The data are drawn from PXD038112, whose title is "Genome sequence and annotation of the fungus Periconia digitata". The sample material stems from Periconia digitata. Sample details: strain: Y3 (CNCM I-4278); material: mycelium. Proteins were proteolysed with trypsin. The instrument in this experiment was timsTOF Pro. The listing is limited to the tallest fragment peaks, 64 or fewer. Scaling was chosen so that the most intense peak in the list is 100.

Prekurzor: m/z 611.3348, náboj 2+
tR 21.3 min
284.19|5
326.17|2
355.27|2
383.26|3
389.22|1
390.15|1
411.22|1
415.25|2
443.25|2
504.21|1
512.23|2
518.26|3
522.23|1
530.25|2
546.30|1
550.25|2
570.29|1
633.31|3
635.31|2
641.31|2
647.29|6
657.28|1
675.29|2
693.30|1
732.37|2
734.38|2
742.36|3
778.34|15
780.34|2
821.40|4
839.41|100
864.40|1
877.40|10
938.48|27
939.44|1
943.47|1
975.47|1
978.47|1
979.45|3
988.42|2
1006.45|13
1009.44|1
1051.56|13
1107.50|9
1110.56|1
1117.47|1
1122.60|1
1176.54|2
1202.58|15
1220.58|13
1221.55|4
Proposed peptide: VAIVPTTETYK
Probability correct: 0.99
Other candidates: none
Modifications: none; Error: -8.3 ppm; Matched intensity: 55%; Bonds covered: 7 of 10; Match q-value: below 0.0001; Protein's organism: Periconia digitata
Assigned peaks: 411.22 is y3, 641.31 is y5, 742.36 is y6, 839.41 is y7, 938.48 is y8, 1051.56 is y9, 1122.60 is y10, 284.19 is b3, 383.26 is b4, 821.40 is y7-H2O, 355.27 is a4, 693.30 is int. PTTETY